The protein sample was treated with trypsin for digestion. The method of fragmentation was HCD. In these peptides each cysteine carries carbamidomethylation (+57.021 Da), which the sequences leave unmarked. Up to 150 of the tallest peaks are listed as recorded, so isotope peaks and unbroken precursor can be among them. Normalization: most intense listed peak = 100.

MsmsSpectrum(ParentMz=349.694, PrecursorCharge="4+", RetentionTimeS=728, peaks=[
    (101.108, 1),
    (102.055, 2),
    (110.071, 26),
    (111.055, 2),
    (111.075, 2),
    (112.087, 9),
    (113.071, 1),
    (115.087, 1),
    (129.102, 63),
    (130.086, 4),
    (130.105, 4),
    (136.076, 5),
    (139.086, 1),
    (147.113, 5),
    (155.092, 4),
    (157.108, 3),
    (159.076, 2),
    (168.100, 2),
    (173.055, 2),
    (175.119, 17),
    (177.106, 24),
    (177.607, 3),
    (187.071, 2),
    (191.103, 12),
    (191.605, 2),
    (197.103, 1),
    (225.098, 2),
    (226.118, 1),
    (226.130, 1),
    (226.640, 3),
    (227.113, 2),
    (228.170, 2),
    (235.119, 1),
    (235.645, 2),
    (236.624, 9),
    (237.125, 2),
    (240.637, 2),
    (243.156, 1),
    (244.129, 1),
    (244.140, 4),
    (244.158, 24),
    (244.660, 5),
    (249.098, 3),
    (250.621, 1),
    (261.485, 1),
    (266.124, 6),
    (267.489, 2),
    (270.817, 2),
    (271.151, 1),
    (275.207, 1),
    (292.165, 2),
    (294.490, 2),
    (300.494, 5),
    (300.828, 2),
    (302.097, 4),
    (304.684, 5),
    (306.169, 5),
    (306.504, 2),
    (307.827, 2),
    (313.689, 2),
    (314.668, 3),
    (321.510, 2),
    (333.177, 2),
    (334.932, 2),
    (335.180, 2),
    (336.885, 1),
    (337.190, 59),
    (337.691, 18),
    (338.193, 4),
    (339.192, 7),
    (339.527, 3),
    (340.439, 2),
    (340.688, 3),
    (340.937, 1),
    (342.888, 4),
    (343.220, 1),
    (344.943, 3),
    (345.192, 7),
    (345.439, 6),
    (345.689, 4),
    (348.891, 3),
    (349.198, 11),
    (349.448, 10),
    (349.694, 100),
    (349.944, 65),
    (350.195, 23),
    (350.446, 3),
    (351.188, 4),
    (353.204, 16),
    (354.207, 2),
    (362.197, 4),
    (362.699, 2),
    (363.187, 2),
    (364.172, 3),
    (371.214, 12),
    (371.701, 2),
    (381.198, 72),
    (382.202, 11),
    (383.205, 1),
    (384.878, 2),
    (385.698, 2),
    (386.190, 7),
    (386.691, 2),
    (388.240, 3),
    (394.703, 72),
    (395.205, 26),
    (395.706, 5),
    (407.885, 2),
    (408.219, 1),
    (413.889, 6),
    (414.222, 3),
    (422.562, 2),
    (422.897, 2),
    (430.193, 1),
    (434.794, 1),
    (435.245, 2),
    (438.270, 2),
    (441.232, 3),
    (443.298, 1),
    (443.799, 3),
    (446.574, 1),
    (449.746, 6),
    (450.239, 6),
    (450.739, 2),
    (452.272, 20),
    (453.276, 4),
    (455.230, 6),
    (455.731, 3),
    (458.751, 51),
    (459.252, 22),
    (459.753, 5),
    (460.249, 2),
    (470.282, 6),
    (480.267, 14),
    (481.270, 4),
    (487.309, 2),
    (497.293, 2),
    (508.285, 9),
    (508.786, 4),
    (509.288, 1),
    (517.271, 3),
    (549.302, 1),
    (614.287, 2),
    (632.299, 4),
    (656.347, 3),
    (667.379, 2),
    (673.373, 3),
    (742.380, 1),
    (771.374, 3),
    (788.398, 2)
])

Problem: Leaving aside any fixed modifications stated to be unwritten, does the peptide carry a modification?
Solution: Yes. Modification entry: deamidation on N6.

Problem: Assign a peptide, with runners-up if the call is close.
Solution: RSHVKN[Deamidated]GEVGRR - 99%

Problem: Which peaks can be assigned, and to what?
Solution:
m/z 175.12: y1
m/z 388.24: y3
m/z 130.09: y3 3+
m/z 487.31: y4
m/z 244.16: y4 2+
m/z 673.37: y6
m/z 337.19: y6 2+
m/z 788.40: y7
m/z 394.70: y7 2+
m/z 458.75: y8 2+
m/z 306.17: y8 3+
m/z 508.29: y9 2+
m/z 339.19: y9 3+
m/z 384.88: y10 3+
m/z 413.89: y11 3+
m/z 244.14: b2
m/z 381.20: b3
m/z 191.10: b3 2+
m/z 480.27: b4
m/z 240.64: b4 2+
m/z 304.68: b5 2+
m/z 362.20: b6 2+
m/z 455.23: b8 2+
m/z 407.89: b11 3+
m/z 157.11: y1-H2O
m/z 371.21: y3-NH3
m/z 470.28: y4-NH3
m/z 235.65: y4-NH3 2+
m/z 656.35: y6-NH3
m/z 771.37: y7-NH3
m/z 385.70: y7-H2O 2+
m/z 386.19: y7-NH3 2+
m/z 449.75: y8-H2O 2+
m/z 450.24: y8-NH3 2+
m/z 226.13: b2-H2O
m/z 227.11: b2-NH3
m/z 363.19: b3-H2O
m/z 364.17: b3-NH3
m/z 353.20: a3
m/z 452.27: a4
m/z 345.19: p-H2O 4+
m/z 345.44: p-NH3 4+
m/z 349.69: p 4+
m/z 159.08: int. GE-CO
m/z 173.06: int. N[Deamidated]G
m/z 187.07: int. GE
m/z 197.10: int. SH-CO
m/z 225.10: int. SH
m/z 228.17: int. VK
m/z 244.13: int. KN[Deamidated]
m/z 302.10: int. N[Deamidated]GE
m/z 430.19: int. KN[Deamidated]GE
m/z 101.11: immonium K
m/z 102.06: immonium E
m/z 110.07: immonium H
m/z 112.09: immonium R-NH3
m/z 111.08: immonium H isotope
m/z 191.61: b3 2+ isotope
m/z 244.66: y4 2+ isotope
m/z 306.50: y8 3+ isotope
m/z 337.69: y6 2+ isotope
m/z 338.19: y6 2+ 2nd isotope
m/z 339.53: y9 3+ isotope
m/z 345.69: p-NH3 4+ isotope
m/z 349.94: p 4+ isotope
m/z 350.20: p 4+ 2nd isotope
m/z 350.45: p 4+ 3rd isotope
m/z 354.21: a3 isotope
m/z 362.70: b6 2+ isotope
m/z 382.20: b3 isotope
m/z 383.21: b3 2nd isotope
m/z 386.69: y7-NH3 2+ isotope
m/z 395.21: y7 2+ isotope
m/z 395.71: y7 2+ 2nd isotope
m/z 408.22: b11 3+ isotope
m/z 414.22: y11 3+ isotope
m/z 450.74: y8-NH3 2+ isotope
m/z 453.28: a4 isotope
m/z 455.73: b8 2+ isotope
m/z 459.25: y8 2+ isotope
m/z 459.75: y8 2+ 2nd isotope
m/z 481.27: b4 isotope
m/z 508.79: y9 2+ isotope
m/z 509.29: y9 2+ 2nd isotope